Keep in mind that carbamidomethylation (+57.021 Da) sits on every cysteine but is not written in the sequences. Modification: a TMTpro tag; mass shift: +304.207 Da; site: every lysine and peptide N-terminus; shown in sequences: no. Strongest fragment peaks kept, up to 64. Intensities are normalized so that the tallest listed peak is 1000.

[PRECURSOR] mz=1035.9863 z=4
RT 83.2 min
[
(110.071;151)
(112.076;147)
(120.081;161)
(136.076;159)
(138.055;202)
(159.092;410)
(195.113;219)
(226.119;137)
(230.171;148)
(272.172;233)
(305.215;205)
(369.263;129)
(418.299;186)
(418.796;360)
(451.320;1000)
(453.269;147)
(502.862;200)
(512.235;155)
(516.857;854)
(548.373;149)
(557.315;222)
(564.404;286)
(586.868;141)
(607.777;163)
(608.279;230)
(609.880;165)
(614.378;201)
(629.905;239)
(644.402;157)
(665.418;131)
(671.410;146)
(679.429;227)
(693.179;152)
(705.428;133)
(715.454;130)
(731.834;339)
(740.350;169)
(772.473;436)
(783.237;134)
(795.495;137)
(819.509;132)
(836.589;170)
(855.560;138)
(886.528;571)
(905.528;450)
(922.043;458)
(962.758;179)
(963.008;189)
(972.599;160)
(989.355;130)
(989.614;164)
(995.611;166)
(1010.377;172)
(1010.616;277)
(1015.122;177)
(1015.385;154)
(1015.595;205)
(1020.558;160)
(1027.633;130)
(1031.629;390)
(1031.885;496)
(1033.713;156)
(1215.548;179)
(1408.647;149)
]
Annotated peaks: y(2) (272.172), y(4) (557.315), b(1) 2+ (369.263), b(2) (836.589), b(2) 2+ (418.796), b(4) 2+ (516.857), b(6) 2+ (629.905), b(9) 2+ (772.473), b(11) 2+ (886.528), b(12) 2+ (922.043), internal PEGLD (512.235), Imm-W (159.092), tag ion (305.215)
Call: KVPVPEGLDLDAWINEPLS(ph)DS(ph)ES(ph)EDERPR
Probability: 60%

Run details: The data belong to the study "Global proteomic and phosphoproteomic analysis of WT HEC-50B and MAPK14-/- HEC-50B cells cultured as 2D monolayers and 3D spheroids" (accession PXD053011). Sample organism: Homo sapiens. Peptides were produced with trypsin as the protease. Instrument: Orbitrap Exploris 480 (fragmentation by HCD).